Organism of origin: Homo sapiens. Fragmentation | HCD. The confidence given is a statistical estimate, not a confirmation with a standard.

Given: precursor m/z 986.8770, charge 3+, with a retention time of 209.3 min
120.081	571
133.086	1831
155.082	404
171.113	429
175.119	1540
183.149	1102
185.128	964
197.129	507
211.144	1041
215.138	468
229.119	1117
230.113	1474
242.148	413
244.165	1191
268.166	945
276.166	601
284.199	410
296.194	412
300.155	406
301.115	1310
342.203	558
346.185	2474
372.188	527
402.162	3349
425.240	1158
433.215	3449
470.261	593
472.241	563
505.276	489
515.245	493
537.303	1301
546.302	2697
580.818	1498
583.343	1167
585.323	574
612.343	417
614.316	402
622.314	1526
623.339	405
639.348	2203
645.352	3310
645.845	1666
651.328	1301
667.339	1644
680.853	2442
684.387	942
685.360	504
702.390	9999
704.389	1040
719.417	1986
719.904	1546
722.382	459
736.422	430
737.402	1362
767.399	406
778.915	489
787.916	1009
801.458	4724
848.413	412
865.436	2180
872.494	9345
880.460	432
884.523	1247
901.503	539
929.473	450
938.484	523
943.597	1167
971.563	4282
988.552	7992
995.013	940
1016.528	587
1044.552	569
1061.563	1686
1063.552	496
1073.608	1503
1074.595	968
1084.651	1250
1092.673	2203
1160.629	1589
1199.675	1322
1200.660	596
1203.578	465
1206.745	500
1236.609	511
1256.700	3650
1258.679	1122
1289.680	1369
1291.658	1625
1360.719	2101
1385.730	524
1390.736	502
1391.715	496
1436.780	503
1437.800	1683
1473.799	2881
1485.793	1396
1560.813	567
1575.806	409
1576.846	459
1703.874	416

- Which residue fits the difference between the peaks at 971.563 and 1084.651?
  gap=113.088; residue=leucine or isoleucine (L/I); residue mass=113.084

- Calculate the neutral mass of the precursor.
  2957.609 Da, from (m/z − 1.00728) × 3.

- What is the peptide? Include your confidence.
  {"IGNSGPLPEPVVEAITQGDLVAVGVLSGNR": "probable"}

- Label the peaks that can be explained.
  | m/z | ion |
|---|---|
| 155.08 | internal-GP |
| 171.11 | b2 |
| 175.12 | y1 |
| 183.15 | internal-PL-CO |
| 185.13 | internal-AI |
| 197.13 | internal-PV |
| 211.14 | internal-PL |
| 215.14 | internal-IT |
| 229.12 | internal-VE |
| 230.11 | internal-TQ |
| 268.17 | internal-GPL |
| 284.20 | internal-LVA |
| 296.19 | internal-PVV |
| 300.16 | internal-VEA |
| 301.12 | internal-QGD |
| 346.19 | y3 |
| 372.19 | b4 |
| 402.16 | internal-TQGD |
| 425.24 | internal-EPVV |
| 433.22 | y4 |
| 546.30 | y5 |
| 622.31 | b7-NH3 |
| 639.35 | b7 |
| 684.39 | y7-H2O |
| 685.36 | y7-NH3 |
| 702.39 | y7 |
| 801.46 | y8 |
| 848.41 | b9-NH3 |
| 865.44 | b9 |
| 872.49 | y9 |
| 971.56 | y10 |
| 1061.56 | b11 |
| 1084.65 | y11 |
| 1160.63 | b12 |
| 1199.68 | y12 |
| 1256.70 | y13 |
| 1289.68 | b13 |
| 1360.72 | b14 |
| 1385.73 | y28-H2O++ |
| 1473.80 | b15 |
| 1485.79 | y15 |